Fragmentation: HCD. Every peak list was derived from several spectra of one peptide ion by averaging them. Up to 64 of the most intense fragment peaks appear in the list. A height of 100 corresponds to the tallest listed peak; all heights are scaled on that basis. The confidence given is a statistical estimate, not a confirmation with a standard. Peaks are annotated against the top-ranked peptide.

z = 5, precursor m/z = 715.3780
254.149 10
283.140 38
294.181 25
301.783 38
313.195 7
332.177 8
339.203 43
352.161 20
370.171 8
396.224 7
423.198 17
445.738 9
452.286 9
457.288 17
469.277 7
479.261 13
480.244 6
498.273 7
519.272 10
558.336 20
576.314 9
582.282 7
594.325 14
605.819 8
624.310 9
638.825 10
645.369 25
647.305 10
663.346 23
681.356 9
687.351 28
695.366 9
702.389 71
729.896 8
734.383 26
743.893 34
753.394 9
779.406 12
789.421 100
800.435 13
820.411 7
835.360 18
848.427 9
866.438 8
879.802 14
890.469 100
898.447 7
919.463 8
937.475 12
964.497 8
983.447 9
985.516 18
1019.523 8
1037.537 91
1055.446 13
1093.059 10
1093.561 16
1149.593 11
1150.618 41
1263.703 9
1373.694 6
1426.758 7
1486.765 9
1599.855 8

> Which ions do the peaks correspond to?
  457.29 y4
  558.34 y5 +T
  645.37 y6 +S
  702.39 y7 +G
  789.42 y8 +S
  890.47 y9 +T
  445.74 y9++
  1037.54 y10 +F
  519.27 y10++
  1150.62 y11 +I
  1263.70 y12 +I
  1426.76 y13 +Y
  985.52 y18++
  1093.06 y20++ +SQ
  1149.59 y21++ +L
  283.14 b3 +NAP
  396.22 b4 +L
  594.33 b6 +TP
  779.41 b8 +QG
  866.44 b9 +S
  937.48 b10 +A
  1019.52 y10-H2O
  479.26 b5-H2O
  480.24 b5-NH3
  576.31 b6-H2O
  848.43 b9-H2O
  339.20 int PLQ
  370.17 int PQGS
  452.29 int PLQL
  1093.56 y20++ 13C

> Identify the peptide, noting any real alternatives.
NAPLTPQGSAPLQLSQPHHTAYIIFTSGSTGRPK [0.99]

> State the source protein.
Enterobactin synthase component F (entF, P11454), residues 578 to 611.